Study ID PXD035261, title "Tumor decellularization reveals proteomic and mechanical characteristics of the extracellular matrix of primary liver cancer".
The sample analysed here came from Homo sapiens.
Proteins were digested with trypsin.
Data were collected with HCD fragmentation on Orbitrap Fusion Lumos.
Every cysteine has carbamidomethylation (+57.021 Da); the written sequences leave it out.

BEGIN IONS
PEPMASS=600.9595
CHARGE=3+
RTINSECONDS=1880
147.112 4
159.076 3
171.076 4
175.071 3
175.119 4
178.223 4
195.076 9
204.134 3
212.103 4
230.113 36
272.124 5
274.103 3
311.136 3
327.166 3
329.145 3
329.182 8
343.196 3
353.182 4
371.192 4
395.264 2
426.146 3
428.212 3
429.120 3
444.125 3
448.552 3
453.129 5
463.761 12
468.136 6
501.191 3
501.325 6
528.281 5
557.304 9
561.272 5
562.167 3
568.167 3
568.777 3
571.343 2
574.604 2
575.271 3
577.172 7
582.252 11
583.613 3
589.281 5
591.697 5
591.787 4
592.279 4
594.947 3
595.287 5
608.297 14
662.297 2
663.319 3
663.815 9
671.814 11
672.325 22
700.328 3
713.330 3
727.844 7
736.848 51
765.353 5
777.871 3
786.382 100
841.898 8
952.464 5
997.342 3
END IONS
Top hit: TQVEQCEPVNDAVRR, very high, 99%
Elemental formula: C72H121N25O27S
Calculated monoisotopic mass: 1799.8584 Da
Matched intensity: 61%
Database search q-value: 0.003
Observed mass: 1799.857 Da
Fragment ions: y1 = 175.12; b2-H2O = 212.10; b2 = 230.11; internal VND = 329.15; b3 = 329.18; y8++ = 463.76; y4 = 501.33; y9++ = 528.28; p-NH3+++ = 595.29; y10++ = 608.30; y11-H2O++ = 663.32; y11-NH3++ = 663.82; y11++ = 672.33; y12-H2O++ = 727.84; y12++ = 736.85; y13-NH3++ = 777.87; y13++ = 786.38; y14-NH3++ = 841.90